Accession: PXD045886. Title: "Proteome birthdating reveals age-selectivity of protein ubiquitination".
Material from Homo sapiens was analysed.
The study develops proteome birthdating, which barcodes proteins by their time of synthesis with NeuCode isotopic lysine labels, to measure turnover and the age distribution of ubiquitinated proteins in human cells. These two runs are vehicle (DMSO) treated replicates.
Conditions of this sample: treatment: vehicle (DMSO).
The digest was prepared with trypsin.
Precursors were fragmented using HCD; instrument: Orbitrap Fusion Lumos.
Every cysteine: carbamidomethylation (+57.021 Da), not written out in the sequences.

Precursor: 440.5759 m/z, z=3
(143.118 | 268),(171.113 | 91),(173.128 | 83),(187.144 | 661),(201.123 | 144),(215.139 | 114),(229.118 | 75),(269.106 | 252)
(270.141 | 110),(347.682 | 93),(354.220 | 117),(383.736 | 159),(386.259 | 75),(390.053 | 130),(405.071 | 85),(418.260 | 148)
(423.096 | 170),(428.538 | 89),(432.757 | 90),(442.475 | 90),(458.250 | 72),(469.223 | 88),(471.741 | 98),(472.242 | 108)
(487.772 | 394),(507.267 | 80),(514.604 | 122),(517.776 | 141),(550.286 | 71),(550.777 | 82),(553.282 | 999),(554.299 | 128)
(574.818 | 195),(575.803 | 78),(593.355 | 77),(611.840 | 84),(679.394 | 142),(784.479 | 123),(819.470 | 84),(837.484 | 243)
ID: TIMHLMINNTK(+4) [0.60]
Neutral mass: 1318.706 Da
Assigned peaks:
593.355 → y5
837.484 → y7
487.772 → y8++
215.139 → b2
819.470 → y7-H2O
187.144 → a2